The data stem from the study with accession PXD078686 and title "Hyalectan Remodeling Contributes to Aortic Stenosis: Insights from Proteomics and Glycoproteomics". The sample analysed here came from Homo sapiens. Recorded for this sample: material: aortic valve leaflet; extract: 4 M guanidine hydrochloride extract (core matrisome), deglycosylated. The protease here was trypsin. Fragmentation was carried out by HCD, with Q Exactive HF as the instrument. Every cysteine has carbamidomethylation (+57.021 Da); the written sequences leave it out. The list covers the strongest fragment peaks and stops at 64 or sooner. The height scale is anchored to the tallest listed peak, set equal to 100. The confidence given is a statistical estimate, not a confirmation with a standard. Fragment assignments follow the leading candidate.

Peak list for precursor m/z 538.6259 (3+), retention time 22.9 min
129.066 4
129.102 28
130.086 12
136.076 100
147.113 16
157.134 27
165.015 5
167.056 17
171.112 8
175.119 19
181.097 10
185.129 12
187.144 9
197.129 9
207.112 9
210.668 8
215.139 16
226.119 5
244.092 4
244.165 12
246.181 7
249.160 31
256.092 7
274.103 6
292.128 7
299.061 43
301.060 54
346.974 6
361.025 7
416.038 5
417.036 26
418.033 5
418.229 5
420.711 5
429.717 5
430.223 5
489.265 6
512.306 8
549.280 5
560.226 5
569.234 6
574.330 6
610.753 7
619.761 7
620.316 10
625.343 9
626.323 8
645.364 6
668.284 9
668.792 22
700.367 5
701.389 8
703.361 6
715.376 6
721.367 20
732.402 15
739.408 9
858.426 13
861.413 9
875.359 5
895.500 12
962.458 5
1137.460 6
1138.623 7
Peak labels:
147.113 y1 +K
246.181 y2 +V
489.265 y4 +NE
626.323 y5 +H
739.408 y6 +L
895.500 y8 +GV
512.306 y9 2+ +K
1138.623 y10 +D
715.376 y12 2+ +YQ
185.129 b2 +LA
129.102 y1-H2O
130.086 y1-NH3
858.426 b8-NH3
429.717 b8-NH3 2+
157.134 a2
136.076 imm. Y
Possible identities:
  LAYQDKGVLHNEVK, secure, 99%
PTMs: none | Calculated mass: 1612.8573 Da | Matched intensity: 35% | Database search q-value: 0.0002 | Organism: Homo sapiens | Observed mass: 1612.856 Da